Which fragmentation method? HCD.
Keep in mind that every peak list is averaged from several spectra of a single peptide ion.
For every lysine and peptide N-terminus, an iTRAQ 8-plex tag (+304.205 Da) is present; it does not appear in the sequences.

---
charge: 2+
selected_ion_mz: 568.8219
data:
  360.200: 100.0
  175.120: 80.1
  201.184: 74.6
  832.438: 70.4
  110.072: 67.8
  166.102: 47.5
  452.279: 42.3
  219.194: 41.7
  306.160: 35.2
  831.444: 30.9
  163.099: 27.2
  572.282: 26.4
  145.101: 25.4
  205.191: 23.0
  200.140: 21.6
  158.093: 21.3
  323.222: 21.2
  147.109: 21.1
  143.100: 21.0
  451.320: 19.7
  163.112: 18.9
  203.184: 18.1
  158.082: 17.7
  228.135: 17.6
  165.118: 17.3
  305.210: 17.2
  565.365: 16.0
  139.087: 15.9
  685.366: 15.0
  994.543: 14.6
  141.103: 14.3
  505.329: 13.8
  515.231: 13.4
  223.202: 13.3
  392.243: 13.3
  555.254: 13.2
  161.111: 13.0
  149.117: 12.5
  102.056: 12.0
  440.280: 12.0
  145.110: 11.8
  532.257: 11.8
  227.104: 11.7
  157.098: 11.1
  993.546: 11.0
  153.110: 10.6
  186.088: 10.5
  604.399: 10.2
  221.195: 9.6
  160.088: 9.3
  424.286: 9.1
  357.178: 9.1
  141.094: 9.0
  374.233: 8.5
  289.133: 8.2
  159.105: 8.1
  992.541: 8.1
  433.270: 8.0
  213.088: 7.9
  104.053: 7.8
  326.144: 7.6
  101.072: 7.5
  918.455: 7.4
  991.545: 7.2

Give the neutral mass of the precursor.
Computed: 1135.629 Da. Method: (m/z − 1.00728) × 2.

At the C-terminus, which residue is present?
Arginine (R).

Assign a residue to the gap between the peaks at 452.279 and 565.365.
The residue mass of leucine or isoleucine (L/I) is 113.084, which matches the gap of 113.086.

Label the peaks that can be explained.
175.120,y1+
360.200,y3+
572.282,y5+
685.366,y6+
452.279,b1+
565.365,b2+
158.093,y1-NH3+
555.254,y5-NH3+
424.286,a1+
101.072,imm Q
305.210,whole tag

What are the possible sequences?
FLPDGQR
Estimated probability: 98%

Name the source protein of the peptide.
Putative acyl-CoA dehydrogenase AidB (aidB, P33224), residues 243 to 249.

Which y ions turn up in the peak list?
y1, y3, y5 and y6.

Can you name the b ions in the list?
b1 and b2.

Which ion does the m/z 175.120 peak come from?
m/z: 175.120 | Ion: y1+ | Description: the last residue (R), charge 1+